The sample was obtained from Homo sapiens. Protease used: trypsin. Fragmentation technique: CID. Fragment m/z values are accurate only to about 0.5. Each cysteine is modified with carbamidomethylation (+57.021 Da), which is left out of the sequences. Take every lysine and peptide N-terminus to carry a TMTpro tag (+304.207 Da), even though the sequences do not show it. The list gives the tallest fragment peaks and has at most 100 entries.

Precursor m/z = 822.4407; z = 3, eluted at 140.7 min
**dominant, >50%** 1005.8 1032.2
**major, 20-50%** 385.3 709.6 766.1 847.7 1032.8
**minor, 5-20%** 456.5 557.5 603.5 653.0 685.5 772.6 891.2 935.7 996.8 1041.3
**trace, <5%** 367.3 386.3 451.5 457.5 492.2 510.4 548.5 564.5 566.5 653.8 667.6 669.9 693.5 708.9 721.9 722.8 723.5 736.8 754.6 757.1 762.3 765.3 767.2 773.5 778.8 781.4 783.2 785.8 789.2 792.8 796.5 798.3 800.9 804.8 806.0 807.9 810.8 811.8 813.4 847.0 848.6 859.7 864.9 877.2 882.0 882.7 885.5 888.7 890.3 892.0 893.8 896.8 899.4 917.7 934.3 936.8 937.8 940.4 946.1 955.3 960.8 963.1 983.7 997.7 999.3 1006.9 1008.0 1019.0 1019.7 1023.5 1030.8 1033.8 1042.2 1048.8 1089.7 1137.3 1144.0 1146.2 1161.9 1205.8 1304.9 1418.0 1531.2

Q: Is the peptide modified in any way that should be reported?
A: The answer is no.

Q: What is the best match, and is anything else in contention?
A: EAEADGAAWVLLYSQTAPLR [firm]

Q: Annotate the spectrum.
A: 385.3 y3 | 386.3 y3 M+1 | 456.5 y4 | 457.5 y4 M+1 | 557.5 y5 | 653.0 b10++ | 667.6 y6-H2O | 685.5 y6 | 709.6 b11++ | 754.6 y7-H2O | 766.1 b12++ | 772.6 y7 | 773.5 y7 M+1 | 847.7 b13++ | 891.2 b14++ | 917.7 y8-H2O | 935.7 y8 | 936.8 y8 M+1 | 946.1 b15-H2O++ | 955.3 b15++ | 996.8 b16-H2O++ | 1005.8 b16++ | 1019.7 b8 | 1032.2 b17-H2O++ | 1041.3 b17++ | 1048.8 y9 | 1137.3 b19-H2O++ | 1161.9 y10 | 1304.9 b10

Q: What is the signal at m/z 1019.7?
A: The identity of the m/z 1019.7 peak is b8: the first 8 residues (EAEADGAA), charge 1+.

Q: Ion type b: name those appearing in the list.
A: b8, b10, b11, b12, b13, b14, b15, b16 and b17.